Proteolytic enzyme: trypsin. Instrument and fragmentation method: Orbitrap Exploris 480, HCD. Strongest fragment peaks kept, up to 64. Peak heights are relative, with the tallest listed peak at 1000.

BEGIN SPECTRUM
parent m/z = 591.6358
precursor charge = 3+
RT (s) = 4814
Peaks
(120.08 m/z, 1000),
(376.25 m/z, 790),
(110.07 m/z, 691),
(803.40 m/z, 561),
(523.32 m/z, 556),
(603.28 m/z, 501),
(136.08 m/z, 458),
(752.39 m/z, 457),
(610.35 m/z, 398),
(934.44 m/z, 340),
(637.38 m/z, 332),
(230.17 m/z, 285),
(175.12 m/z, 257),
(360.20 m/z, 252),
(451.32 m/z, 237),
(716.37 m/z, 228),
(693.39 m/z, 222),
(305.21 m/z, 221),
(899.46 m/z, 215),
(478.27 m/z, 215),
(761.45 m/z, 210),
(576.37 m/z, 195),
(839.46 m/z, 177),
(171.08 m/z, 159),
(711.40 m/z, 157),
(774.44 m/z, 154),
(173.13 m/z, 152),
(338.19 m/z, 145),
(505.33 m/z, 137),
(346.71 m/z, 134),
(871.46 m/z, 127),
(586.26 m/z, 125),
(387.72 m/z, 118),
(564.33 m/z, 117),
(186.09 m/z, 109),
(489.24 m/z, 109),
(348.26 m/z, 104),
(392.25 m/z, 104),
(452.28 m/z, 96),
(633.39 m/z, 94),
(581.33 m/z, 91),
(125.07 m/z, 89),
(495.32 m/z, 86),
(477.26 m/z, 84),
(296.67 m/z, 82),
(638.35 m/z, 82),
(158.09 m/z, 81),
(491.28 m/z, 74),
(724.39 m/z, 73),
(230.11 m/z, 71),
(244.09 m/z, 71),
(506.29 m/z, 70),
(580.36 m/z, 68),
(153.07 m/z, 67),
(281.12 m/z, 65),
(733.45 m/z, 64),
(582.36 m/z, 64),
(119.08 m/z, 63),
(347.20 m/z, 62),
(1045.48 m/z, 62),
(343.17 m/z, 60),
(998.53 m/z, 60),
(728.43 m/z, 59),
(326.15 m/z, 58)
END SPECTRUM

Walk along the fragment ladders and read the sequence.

For the precursor at m/z 591.6358 in charge state 3+, the neutral mass is 1771.886 Da.

Take water plus a proton (19.018) as the start and read the y series from the C-terminus:
y1 175.12: +156.10 = R
y3 360.20: +185.08 = a mass that would fit A + N, or G + Q
y4 489.24: +129.04 = E
y5 603.28: +114.04 = N
y6 716.37: +113.09 = L/I
y7 803.40: +87.03 = S
y8 934.44: +131.04 = M
What is left from the last y ion to MH+: 838.45 = a gap of unknown composition

b series read N-terminus first; origin at a proton (1.007):
b1 376.25: +375.24 = A with the terminal +304.21
b2 523.32: +147.07 = F
b3 610.35: +87.03 = S
b4 711.40: +101.05 = T
b5 839.46: +128.06 = Q

Reading, N- to C-terminus: [+304.2071]-AFSTQMSLNE(185.08 Da)R (unresolved stretches are given as masses). Mass does not tell L from I, so L stands for either.

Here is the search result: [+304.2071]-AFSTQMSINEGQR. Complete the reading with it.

GQ accounts for the 185.08 gap (calc. 185.080).
Whole peptide: calculated 1771.885 Da, measured 1771.886.

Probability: 0.99
Peak assignments:
120.08: imm. F
158.09: y1-NH3
175.12: y1
186.09: int GQ
230.11: int TQ
244.09: int NE
305.21: tag ion
343.17: y3-NH3
348.26: a1
360.20: y3
376.25: b1
489.24: y4
495.32: a2
523.32: b2
582.36: a3
586.26: y5-NH3
603.28: y5
610.35: b3
693.39: b4-H2O
711.40: b4
716.37: y6
803.40: y7
839.46: b5
934.44: y8
1045.48: y9-NH3
Likely also present: [+304.2071]-FEGNFVHGEK[+304.2071], charge 3, m/z 591.33; its peaks: y1 451.32, y2 580.36, b2 581.33, y3 637.38, b3 638.35, b4 752.39, y4 774.44, b5 899.46, b6 998.53